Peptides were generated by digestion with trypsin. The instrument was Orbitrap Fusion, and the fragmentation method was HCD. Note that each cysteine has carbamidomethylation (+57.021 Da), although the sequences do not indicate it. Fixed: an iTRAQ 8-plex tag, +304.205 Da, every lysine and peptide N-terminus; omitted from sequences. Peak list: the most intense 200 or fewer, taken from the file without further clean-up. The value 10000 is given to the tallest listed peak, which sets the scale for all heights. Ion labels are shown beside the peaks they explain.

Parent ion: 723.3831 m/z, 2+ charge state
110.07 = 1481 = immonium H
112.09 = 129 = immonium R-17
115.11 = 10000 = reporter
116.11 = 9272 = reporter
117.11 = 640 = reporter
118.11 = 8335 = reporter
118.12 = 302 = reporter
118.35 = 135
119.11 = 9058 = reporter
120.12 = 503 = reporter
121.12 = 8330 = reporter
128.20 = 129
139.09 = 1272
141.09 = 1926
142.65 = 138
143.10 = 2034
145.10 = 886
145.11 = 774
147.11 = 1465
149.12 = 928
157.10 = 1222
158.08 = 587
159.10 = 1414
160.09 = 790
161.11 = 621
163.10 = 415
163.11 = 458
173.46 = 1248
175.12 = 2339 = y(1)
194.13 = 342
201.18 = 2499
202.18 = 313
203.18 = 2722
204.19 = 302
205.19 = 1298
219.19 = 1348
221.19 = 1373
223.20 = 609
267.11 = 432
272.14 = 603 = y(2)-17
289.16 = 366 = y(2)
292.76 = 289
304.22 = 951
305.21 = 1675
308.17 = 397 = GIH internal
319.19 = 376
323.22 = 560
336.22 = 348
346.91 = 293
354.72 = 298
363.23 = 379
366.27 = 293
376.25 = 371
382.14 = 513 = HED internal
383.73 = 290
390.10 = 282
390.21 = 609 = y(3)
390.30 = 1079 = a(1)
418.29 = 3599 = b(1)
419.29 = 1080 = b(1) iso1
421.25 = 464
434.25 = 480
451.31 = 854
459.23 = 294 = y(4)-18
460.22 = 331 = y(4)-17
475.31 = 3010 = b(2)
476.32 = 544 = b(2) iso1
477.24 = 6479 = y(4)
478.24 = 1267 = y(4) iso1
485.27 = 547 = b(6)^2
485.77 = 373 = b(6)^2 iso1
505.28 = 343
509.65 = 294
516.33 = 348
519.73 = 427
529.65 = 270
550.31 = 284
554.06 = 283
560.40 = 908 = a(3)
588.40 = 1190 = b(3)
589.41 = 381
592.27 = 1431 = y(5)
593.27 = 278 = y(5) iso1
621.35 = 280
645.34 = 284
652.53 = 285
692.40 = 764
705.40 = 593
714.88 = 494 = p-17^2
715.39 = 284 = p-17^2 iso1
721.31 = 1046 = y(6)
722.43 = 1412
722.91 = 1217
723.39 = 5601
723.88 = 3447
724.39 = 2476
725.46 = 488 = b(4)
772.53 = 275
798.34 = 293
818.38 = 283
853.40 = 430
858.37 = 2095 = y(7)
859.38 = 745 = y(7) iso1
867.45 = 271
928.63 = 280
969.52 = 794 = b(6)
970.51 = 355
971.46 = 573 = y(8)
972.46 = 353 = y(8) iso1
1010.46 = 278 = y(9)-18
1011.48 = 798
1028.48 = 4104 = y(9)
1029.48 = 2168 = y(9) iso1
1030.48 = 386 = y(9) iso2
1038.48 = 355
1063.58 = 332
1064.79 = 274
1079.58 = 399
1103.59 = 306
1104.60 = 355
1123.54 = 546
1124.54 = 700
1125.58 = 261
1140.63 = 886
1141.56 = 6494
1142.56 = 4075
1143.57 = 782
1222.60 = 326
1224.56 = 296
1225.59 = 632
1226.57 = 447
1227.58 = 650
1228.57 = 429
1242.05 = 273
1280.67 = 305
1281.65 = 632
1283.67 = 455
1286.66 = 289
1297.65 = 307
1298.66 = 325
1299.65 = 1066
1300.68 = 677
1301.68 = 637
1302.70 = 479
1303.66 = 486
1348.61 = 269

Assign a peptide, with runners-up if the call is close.
  LGIHEDSTNR 0.99

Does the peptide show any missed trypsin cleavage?
It has none.